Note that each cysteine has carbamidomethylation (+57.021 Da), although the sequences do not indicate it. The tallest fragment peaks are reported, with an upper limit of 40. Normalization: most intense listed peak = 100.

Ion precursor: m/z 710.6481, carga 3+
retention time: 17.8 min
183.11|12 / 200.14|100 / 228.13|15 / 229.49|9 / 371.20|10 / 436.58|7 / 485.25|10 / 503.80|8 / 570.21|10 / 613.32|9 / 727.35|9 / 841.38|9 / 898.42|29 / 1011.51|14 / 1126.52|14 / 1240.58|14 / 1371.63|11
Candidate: NIDSNNTMNDLGNNQNSHK
Confidence: firm, 99%
Modified residues: none | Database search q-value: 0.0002 | Residues the ladder does not order: N1-I2, D3-M8, N14-Q15, S17-K19
Assignments:
y3+: 371.20
y4+: 485.25
y6+: 727.35
y7+: 841.38
y8+: 898.42
y9+: 1011.51
y10+: 1126.52
y11+: 1240.58
b2+: 228.13
a2+: 200.14

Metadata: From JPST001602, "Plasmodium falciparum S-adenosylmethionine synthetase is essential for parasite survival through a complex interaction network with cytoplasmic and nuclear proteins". Sample conditions: organism: Plasmodium falciparum; strain: NF54; extract: streptavidin pull-down of biotinylated proteins; method: nanoLC-MS/MS Orbitrap Exploris 480 DDA positive mode. The peptides result from digestion with trypsin. MS/MS fragmentation: HCD.